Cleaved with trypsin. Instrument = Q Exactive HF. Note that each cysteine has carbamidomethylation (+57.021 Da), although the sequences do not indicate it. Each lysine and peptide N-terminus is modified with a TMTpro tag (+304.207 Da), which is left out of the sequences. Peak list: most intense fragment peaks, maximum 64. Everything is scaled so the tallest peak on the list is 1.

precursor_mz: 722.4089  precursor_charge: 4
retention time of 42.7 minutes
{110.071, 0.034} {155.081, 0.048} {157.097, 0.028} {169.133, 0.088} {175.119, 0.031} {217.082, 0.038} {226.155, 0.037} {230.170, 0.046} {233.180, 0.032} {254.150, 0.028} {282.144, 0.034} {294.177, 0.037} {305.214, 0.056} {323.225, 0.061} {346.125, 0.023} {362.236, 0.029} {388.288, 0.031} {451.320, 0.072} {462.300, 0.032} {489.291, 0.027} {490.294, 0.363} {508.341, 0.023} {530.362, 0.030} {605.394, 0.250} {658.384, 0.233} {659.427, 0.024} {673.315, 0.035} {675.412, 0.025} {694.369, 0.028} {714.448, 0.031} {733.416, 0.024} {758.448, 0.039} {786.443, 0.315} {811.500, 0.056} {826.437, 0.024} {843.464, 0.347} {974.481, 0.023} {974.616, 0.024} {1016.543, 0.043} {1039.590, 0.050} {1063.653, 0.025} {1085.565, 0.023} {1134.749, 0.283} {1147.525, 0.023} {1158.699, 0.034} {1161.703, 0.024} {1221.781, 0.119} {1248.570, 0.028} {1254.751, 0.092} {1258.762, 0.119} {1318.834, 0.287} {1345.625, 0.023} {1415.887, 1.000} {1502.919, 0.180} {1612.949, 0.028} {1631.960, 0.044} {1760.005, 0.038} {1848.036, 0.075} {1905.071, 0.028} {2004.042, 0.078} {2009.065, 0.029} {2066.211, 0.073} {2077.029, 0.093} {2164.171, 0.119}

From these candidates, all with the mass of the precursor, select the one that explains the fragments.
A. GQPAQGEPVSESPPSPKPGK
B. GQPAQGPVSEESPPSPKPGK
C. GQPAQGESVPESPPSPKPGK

The peptide is GQPAQGPVSEESPPSPKPGK (B). Matched b and y ions per candidate: 14 for A, 16 for B and 14 for C.

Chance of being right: 99%
Fragment annotation:
1415.89 y8
490.29 b2
843.46 b6
786.44 b5
1318.83 y7
1134.75 y5
605.39 y3
658.38 b4
1502.92 y9
1221.78 y6
1848.04 y12
451.32 y1
811.50 internal PPSPK
305.21 intact tag
1039.59 b8
155.08 internal GP
1631.96 y10
758.45 a5
217.08 internal SE
282.14 internal SPP
462.30 a2
714.45 internal PSPK
530.36 internal PK
362.24 b1
254.15 internal GPV
826.44 b6-NH3
346.13 internal SEE
508.34 y2